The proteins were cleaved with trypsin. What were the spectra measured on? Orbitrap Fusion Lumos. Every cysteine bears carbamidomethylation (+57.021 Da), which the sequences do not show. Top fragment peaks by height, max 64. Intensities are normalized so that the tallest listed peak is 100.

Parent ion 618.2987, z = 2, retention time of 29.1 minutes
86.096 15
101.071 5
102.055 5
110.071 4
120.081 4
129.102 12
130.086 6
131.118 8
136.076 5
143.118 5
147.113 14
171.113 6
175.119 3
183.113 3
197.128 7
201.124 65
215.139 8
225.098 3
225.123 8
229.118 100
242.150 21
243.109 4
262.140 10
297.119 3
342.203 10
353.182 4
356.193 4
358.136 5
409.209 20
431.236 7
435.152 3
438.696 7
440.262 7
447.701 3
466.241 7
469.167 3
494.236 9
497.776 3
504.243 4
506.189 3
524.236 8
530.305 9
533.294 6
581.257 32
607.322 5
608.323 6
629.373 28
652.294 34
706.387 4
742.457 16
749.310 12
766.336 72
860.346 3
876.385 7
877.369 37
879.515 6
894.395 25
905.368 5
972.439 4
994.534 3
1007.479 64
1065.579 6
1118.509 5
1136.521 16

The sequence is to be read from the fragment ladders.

The precursor's neutral mass is 1234.583 Da, given m/z 618.2987 and charge 2+.

Here is the y series, read from the C-terminus and starting from water plus a proton (19.018):
y1 147.113: +128.095 = K
y2 262.140: +115.027 = D
y3 409.209: +147.069 = F
y4 524.236: +115.027 = D
y5 581.257: +57.021 = G
y6 652.294: +71.037 = A
y7 766.336: +114.042 = N
y8 894.395: +128.059 = Q
y9 1007.479: +113.084 = L/I
y10 1136.521: +129.042 = E
From the final y ion to the full peptide (MH+): 99.07 = V

The b series is read from the N-terminus and starts from a proton (1.007):
b2 229.118: +228.111 = tentatively D + L/I, or E + V, or M + P, order unknown
b3 342.203: +113.085 = L/I

Peptide: VELQNAGDFDK | calculated mass: 1234.583 Da. Telling L from I takes more than these masses.

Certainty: 0.99
Identified fragments: 86.096 -> immonium L/I, 101.071 -> immonium Q, 102.055 -> immonium E, 120.081 -> immonium F, 129.102 -> y1-H2O, 130.086 -> y1-NH3, 147.113 -> y1, 201.124 -> a2, 229.118 -> b2, 243.109 -> int. QN, 262.140 -> y2, 342.203 -> b3, 356.193 -> int. LQN, 358.136 -> int. NAGD, 409.209 -> y3, 435.152 -> int. GDFD, 438.696 -> y8-H2O++, 447.701 -> y8++, 504.243 -> y9++, 524.236 -> y4, 581.257 -> y5, 652.294 -> y6, 749.310 -> y7-NH3, 766.336 -> y7, 876.385 -> y8-H2O, 877.369 -> y8-NH3, 894.395 -> y8, 1007.479 -> y9, 1118.509 -> y10-H2O, 1136.521 -> y10
Further peaks fit a co-eluting peptide: AVADHIVVGAGAR/2 at m/z 618.35, with 171.113 -> b2, 175.119 -> y1, 242.150 -> b3, 431.236 -> y5, 494.236 -> b5, 530.305 -> y6, 607.322 -> b6, 629.373 -> y7, 706.387 -> b7, 742.457 -> y8, 879.515 -> y9, 1065.579 -> y11